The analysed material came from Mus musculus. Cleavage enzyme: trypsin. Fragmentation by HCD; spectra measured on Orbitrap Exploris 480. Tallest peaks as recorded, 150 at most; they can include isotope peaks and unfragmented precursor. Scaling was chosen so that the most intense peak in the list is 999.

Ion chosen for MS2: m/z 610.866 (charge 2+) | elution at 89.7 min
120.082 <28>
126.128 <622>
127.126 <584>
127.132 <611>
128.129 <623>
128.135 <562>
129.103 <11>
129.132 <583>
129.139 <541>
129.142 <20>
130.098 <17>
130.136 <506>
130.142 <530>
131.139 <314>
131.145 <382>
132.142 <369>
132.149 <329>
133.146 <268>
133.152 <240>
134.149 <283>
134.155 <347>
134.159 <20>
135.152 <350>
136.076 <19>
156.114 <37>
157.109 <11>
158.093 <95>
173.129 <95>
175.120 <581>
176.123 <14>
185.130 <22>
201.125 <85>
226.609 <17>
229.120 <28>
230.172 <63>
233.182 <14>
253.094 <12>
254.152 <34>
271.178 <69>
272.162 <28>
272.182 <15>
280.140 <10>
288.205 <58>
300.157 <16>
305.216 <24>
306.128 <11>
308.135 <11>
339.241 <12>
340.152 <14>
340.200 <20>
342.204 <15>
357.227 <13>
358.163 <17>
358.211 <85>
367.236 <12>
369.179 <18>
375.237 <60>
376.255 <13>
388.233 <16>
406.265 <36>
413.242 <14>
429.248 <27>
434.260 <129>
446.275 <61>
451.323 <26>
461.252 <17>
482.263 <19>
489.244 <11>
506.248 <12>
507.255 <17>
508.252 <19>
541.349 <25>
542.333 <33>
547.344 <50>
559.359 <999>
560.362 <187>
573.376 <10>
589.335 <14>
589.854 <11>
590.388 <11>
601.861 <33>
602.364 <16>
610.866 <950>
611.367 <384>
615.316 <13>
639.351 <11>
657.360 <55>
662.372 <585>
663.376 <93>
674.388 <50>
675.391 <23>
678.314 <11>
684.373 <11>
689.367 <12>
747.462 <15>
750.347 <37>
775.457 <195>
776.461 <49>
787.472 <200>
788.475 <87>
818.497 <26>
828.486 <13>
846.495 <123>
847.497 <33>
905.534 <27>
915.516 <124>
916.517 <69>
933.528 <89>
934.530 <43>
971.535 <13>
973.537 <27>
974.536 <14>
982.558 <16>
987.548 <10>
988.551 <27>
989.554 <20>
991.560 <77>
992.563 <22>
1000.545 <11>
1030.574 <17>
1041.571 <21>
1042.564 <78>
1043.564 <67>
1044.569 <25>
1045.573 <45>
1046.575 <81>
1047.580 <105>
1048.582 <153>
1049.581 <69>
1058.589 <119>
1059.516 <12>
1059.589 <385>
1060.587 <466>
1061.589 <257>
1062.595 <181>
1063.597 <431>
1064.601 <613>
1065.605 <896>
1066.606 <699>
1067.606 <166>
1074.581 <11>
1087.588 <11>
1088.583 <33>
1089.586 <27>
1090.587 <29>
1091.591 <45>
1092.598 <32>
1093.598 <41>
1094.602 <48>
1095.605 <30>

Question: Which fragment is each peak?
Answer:
- 175.120: y1
- 288.205: y2
- 375.237: y3
- 446.275: y4
- 559.359: y5
- 674.388: y6
- 787.472: y7
- 434.260: b1
- 547.344: b2
- 662.372: b3
- 775.457: b4
- 846.495: b5
- 933.528: b6
- 157.109: y1-18
- 158.093: y1-17
- 271.178: y2-17
- 357.227: y3-18
- 358.211: y3-17
- 429.248: y4-17
- 541.349: y5-18
- 542.333: y5-17
- 657.360: y6-17
- 828.486: b5-18
- 915.516: b6-18
- 406.265: a1
- 747.462: a4
- 818.497: a5
- 905.534: a6
- 601.861: parent-18(2+)
- 610.866: parent(2+)
- 173.129: int(SL-28)
- 185.130: int(LA)
- 201.125: int(SL)
- 229.120: int(LD)
- 254.152: int(LAS-18)
- 272.162: int(LAS)
- 300.157: int(DLA)
- 342.204: int(LDL)
- 413.242: int(LDLA)
- 305.216: intact tag
- 126.128: tag reporter
- 127.126: tag reporter
- 127.132: tag reporter
- 128.129: tag reporter
- 128.135: tag reporter
- 129.132: tag reporter
- 129.139: tag reporter
- 129.142: tag reporter
- 130.136: tag reporter
- 130.142: tag reporter
- 131.139: tag reporter
- 131.145: tag reporter
- 132.142: tag reporter
- 132.149: tag reporter
- 133.146: tag reporter
- 133.152: tag reporter
- 134.149: tag reporter
- 134.155: tag reporter
- 134.159: tag reporter
- 135.152: tag reporter
- 176.123: y1 isotope
- 272.182: y2-17 isotope
- 560.362: y5 isotope
- 602.364: parent-18(2+) isotope
- 611.367: parent(2+) isotope
- 663.376: b3 isotope
- 675.391: y6 isotope
- 776.461: b4 isotope
- 788.475: y7 isotope
- 847.497: b5 isotope
- 916.517: b6-18 isotope
- 934.530: b6 isotope

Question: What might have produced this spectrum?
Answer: (tmtpro)-ELDLASLR (99%)